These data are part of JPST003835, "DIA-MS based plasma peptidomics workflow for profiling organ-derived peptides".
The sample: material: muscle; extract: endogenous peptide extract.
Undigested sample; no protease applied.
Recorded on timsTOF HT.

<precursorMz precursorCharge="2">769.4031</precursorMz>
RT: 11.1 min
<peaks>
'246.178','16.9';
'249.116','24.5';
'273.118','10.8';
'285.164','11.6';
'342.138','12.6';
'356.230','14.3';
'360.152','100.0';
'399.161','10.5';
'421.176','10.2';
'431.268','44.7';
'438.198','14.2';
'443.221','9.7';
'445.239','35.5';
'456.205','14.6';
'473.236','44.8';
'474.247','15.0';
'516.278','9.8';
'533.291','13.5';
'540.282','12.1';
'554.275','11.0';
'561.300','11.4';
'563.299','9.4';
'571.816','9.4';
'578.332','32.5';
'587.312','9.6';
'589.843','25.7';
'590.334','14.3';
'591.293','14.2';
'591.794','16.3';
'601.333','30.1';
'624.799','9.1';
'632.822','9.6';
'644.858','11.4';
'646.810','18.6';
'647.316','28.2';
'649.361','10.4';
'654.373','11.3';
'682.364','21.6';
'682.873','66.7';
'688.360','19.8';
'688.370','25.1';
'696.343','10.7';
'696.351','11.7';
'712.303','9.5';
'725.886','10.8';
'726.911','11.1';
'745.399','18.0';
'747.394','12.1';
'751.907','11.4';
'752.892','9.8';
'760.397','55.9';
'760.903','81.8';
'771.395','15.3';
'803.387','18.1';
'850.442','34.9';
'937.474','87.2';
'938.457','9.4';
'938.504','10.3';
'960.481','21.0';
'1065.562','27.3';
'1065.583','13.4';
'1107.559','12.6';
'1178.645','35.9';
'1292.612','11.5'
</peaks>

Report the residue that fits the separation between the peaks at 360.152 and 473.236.
Taking the difference yields 113.084, in agreement with leucine or isoleucine (L/I), residue mass 113.084.

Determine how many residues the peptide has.
Residue count: 16.

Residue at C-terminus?
K = lysine.

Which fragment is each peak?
[(246.178, "y2"), (431.268, "y4"), (578.332, "y5"), (649.361, "y6"), (850.442, "y9"), (937.474, "y10"), (1065.562, "y11"), (533.291, "y11++"), (1178.645, "y12"), (682.364, "y14++"), (725.886, "y15++"), (360.152, "b4"), (473.236, "b5"), (601.333, "b6"), (688.360, "b7"), (960.481, "b11"), (1107.559, "b12"), (554.275, "b12++"), (1292.612, "b14"), (646.810, "b14++"), (696.351, "b15++"), (356.230, "y3-H2O"), (561.300, "y5-NH3"), (644.858, "y13-H2O++"), (342.138, "b4-H2O"), (456.205, "b5-NH3"), (445.239, "a5"), (760.397, "parent-H2O++"), (760.903, "parent-NH3++"), (273.118, "internal SGQ"), (647.316, "b14++ 13C")]

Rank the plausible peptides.
SSGQLKSGGSAFGQVK
Probability correct: 0.99